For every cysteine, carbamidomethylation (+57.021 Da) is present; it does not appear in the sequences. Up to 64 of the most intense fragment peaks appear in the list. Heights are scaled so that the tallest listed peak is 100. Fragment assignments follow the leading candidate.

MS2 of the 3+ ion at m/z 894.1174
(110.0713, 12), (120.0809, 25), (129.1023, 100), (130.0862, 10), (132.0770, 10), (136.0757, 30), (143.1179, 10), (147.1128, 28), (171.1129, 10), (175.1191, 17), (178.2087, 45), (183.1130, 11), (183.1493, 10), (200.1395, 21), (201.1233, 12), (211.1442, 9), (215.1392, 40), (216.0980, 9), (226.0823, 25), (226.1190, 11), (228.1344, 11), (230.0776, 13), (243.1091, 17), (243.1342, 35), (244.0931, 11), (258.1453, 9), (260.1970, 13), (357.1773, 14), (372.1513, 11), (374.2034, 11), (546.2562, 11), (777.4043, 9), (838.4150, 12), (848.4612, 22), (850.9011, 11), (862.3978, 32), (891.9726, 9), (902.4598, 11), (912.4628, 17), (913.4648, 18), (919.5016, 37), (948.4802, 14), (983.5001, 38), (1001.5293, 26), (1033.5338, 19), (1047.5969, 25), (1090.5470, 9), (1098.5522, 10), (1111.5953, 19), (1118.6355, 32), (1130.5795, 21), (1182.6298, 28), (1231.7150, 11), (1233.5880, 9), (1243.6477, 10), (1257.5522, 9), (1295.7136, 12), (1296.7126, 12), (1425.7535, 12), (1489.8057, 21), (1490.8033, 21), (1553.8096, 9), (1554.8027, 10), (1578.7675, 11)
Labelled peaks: none made
Best candidate: unknown
Neutral mass: 2679.330 Da

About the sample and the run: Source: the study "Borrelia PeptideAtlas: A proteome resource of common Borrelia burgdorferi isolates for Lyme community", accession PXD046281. Biological source: Borreliella burgdorferi. Sample details: run type: fraction series; strain: B31-5A4; extract: total proteome, high pH reversed-phase fractionation; fraction: fraction 3.